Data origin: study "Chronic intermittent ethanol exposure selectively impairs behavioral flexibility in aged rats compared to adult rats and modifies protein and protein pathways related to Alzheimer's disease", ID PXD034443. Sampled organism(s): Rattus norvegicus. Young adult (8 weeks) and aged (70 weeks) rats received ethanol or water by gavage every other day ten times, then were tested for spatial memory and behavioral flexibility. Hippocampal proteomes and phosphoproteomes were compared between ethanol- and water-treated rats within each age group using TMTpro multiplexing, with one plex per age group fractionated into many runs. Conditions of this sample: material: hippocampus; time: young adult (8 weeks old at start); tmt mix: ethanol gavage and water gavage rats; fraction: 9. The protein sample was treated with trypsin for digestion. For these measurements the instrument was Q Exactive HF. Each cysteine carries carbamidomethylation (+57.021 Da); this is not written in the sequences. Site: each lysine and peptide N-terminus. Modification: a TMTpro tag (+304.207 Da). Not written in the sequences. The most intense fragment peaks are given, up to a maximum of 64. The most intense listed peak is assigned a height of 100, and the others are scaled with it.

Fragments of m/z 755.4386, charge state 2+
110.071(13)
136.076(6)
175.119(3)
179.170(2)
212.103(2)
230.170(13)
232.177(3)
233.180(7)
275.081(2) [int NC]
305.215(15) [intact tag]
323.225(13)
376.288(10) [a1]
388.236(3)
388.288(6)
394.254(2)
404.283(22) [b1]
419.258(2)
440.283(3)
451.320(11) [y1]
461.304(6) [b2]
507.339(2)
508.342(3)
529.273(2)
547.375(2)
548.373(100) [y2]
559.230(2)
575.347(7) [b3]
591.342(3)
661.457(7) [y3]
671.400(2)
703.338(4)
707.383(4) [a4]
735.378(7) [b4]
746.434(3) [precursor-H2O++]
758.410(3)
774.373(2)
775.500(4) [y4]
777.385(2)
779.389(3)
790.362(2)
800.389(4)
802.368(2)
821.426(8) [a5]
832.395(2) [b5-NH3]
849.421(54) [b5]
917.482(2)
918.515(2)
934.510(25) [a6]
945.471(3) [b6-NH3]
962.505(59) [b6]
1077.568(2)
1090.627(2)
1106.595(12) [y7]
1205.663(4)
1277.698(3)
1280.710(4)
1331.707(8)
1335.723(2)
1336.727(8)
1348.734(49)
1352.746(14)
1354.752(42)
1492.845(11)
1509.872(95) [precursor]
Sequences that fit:
- VGNCNIPK (confidence 0.99)
PTMs: only the fixed ones; Chemical formula: C53[13C]14H114N14[15N]4O18S; Calculated monoisotopic mass: 1508.8630 Da; Precursor error: -0.3 ppm; Intensity explained: 63%; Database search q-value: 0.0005; Source protein: Acyl-CoA-binding domain-containing protein 6 (Acbd6, Q5RJK8); Position in protein: 77-84